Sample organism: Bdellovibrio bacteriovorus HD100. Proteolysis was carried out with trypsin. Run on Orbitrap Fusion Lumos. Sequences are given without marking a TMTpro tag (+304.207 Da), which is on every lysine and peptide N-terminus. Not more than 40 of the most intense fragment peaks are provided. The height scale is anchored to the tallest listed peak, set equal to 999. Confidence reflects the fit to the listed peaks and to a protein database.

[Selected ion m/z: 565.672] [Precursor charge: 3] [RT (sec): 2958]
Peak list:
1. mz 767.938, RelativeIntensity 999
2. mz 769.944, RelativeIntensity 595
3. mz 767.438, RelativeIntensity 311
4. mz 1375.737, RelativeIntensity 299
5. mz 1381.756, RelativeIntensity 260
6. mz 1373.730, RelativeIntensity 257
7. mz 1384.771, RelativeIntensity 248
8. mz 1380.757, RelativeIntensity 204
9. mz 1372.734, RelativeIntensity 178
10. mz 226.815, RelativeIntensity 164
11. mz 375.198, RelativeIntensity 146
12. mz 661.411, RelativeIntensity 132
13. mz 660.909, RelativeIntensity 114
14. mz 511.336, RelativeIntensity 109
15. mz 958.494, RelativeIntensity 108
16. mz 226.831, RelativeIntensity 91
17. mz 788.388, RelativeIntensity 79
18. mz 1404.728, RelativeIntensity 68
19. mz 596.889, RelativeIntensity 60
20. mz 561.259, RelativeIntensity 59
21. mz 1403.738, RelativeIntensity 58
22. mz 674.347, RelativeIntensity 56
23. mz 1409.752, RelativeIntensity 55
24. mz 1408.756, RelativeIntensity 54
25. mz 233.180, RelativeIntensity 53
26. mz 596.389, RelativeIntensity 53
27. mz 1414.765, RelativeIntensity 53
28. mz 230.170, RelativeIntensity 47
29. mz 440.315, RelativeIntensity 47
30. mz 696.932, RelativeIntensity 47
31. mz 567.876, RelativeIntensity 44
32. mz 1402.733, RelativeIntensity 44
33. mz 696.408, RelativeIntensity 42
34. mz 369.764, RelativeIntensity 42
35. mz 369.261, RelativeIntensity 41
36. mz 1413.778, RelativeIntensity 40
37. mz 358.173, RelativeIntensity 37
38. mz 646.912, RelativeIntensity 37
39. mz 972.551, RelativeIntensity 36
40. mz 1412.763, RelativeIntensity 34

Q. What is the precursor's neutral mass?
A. Result 1693.994 Da; calc: (m/z − 1.00728) × 3.

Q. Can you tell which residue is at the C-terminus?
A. R (arginine).

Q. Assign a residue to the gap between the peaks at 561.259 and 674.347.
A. Spacing 113.088 -> leucine or isoleucine (L/I), residue mass 113.084.

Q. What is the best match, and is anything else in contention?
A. KGINLGEAER
How sure: 99%

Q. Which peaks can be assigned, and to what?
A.
358.173,y3-17
369.261,b1^2+
375.198,y3
511.336,b4^2+
561.259,y5
567.876,b5^2+
596.389,b6^2+
596.889,b6^2+ M+1
660.909,b7^2+
661.411,b7^2+ M+1
674.347,y6
788.388,y7
958.494,y9

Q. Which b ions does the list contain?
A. b1, b4, b5, b6 and b7.

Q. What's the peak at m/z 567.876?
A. The peak at m/z 567.876 is assigned to b5^2+, which represents the first 5 residues (KGINL), charge 2+.

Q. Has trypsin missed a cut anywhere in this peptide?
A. 1, namely after K1.